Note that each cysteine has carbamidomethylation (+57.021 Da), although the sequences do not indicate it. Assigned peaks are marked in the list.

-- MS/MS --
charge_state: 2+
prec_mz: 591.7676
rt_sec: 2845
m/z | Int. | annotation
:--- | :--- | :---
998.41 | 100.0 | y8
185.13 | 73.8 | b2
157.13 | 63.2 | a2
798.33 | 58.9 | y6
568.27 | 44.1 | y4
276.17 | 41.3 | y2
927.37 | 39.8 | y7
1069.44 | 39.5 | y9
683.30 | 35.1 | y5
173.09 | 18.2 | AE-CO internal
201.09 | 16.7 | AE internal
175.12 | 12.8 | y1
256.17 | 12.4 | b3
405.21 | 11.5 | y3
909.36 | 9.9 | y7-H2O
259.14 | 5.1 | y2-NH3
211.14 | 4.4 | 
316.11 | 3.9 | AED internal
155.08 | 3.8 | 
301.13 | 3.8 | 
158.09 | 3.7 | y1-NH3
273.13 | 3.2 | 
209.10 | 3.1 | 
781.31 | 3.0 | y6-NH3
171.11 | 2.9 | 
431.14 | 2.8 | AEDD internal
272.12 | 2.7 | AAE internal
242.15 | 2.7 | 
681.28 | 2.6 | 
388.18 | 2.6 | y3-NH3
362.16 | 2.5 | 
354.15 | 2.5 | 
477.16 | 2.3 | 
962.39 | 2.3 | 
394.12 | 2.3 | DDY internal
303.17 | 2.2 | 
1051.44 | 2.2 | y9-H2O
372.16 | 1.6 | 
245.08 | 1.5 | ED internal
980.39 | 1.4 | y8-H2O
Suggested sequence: LAAEDDYETR 99%
Modifications: none
Calculated mass: 1181.5200 Da
Explained intensity: 94%
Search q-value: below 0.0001
Organism: Ruegeria pomeroyi
Stretches of unproven order: none

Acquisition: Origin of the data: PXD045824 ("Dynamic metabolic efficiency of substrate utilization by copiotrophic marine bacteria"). Species in the dataset: Alteromonas macleodii and Ruegeria pomeroyi DSS-3. For digestion, trypsin was used. Instrument for these spectra: Orbitrap Fusion.